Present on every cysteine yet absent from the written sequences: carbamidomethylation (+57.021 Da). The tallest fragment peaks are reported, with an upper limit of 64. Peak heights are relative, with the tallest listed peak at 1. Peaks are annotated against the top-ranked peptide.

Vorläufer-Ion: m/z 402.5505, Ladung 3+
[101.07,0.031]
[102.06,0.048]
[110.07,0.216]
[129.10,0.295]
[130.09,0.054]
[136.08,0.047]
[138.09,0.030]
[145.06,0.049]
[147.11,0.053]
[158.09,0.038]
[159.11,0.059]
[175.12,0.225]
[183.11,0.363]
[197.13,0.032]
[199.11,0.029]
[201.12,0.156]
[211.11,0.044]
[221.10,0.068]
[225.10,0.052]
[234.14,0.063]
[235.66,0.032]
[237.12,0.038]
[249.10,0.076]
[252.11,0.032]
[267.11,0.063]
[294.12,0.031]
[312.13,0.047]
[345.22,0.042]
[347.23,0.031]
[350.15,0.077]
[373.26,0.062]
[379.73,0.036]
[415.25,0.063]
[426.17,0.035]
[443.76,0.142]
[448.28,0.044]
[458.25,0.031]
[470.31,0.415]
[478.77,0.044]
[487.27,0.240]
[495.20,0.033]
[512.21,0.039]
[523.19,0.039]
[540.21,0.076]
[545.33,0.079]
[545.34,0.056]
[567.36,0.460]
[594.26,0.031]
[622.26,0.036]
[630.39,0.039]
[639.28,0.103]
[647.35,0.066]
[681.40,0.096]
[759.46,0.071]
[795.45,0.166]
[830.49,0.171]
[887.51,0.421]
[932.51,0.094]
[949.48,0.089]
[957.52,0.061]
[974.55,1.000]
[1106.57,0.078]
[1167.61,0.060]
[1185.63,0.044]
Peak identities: 110.07 imm H, 158.09 y1-NH3, 159.11 a2, 175.12 y1, 235.66 y4²⁺, 294.12 int. SSH-H2O, 312.13 int. SSH, 373.26 y3, 426.17 int. SSHN, 470.31 y4, 567.36 y5, 622.26 b6-NH3, 639.28 b6, 681.40 y6, 795.45 y7, 932.51 y8, 1106.57 y10
Possible sequences:
1. VSSHNNPPVVR: 99%
Theoretical neutral mass: 1204.6313 Da | Mass error: -1.3 ppm | Intensity explained: 32% | Bond coverage: 8 of 10 | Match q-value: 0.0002 | From protein: Paraflagellar rod protein (Tb03.5L5.480, Q580U4) | Organism: Trypanosoma brucei | Measured neutral mass: 1204.630 Da

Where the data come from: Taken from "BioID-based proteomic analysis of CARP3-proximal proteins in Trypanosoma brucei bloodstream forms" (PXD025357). The origin of the sample is Trypanosoma brucei. Sample details: material: cells; time: bloodstream form. Digestion of the proteins employed trypsin. The instrument was Q Exactive. The peak lists were processed by MaxQuant, which moves fragments of known charge to their 1+ m/z.